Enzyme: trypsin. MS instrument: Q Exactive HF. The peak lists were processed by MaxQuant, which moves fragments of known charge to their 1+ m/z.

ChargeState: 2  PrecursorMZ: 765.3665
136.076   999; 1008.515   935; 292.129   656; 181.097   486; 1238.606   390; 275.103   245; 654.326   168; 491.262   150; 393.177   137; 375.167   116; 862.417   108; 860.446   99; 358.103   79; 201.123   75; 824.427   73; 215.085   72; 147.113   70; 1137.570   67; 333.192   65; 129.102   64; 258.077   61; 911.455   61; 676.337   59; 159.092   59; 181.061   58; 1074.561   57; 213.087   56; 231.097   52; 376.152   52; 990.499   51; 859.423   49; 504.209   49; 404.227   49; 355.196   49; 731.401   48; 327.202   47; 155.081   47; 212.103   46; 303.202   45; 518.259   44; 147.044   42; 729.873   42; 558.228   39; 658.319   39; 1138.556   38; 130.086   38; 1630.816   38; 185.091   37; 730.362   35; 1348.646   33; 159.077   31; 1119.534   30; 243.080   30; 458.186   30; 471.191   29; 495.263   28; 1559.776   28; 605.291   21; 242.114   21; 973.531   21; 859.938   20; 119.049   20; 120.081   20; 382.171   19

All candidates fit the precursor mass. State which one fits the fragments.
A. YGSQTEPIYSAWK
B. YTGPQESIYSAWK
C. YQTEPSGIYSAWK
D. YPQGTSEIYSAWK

Answer: C

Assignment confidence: confident
Marked peaks: 129.102 y1-H2O; 130.086 y1-NH3; 136.076 imm Y; 147.113 y1; 159.077 internal-SA; 159.092 imm W; 185.091 internal-PS; 213.087 internal-TE-H2O; 231.097 internal-TE; 242.114 internal-PSG; 275.103 b2-NH3; 292.129 b2; 333.192 y2; 355.196 internal-PSGI; 375.167 b3-H2O; 376.152 b3-NH3; 393.177 b3; 404.227 y3; 491.262 y4; 504.209 b4-H2O; 518.259 internal-PSGIY; 605.291 internal-PSGIYS; 654.326 y5; 824.427 y7; 911.455 y8; 990.499 y9-H2O; 1008.515 y9; 1238.606 y11; 1348.646 y12-H2O